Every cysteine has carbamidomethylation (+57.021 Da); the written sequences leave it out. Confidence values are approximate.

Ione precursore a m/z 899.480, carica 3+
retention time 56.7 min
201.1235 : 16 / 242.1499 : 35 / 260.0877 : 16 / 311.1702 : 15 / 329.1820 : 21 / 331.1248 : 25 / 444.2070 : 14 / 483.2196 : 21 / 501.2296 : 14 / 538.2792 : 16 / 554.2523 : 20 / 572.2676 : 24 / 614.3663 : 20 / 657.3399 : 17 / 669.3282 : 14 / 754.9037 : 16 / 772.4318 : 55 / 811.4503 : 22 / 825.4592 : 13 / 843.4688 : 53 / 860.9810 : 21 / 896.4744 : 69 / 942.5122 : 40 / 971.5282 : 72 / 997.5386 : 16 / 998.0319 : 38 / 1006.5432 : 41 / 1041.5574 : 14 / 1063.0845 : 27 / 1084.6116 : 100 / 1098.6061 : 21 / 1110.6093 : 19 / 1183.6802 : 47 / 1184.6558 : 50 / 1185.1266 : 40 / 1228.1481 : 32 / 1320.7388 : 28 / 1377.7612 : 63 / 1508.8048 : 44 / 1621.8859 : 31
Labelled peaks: y6 at 614.3663 | y8 +GT at 772.4318 | y9 +A at 843.4688 | y10 +Q at 971.5282 | y11 +I at 1084.6116 | y12 +V at 1183.6802 | y13 +H at 1320.7388 | y14 +G at 1377.7612 | y15 +M at 1508.8048 | y15(2+) at 754.9037 | y16 +I at 1621.8859 | y16(2+) at 811.4503 | y17(2+) +V at 860.9810 | y18(2+) +Y at 942.5122 | y19(2+) +Q at 1006.5432 | y20(2+) +I at 1063.0845 | y21(2+) +A at 1098.6061 | y24(2+) +SGD at 1228.1481 | b3 +AGL at 242.1499 | b4 +S at 329.1820 | b6 +GD at 501.2296 | b7 +A at 572.2676 | y9-H2O at 825.4592 | y19-H2O(2+) at 997.5386 | y19-NH3(2+) at 998.0319 | b4-H2O at 311.1702 | b6-H2O at 483.2196 | b7-H2O at 554.2523 | int LS at 201.1235 | int SGD at 260.0877 | int SGDA at 331.1248
Best candidate: AGLSGDAIQYVIMGHVIQAGTGPITAR - near certain
Modifications: none; Backbone bonds with an ion: 17 of 26; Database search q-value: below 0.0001; Observed mass: 2695.418 Da

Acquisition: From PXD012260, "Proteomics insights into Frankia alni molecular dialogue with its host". Sample: Frankia alni ACN14a. The sample: strain: ACN14a. Peptides were generated by digestion with trypsin. Note that the instrument was Q Exactive.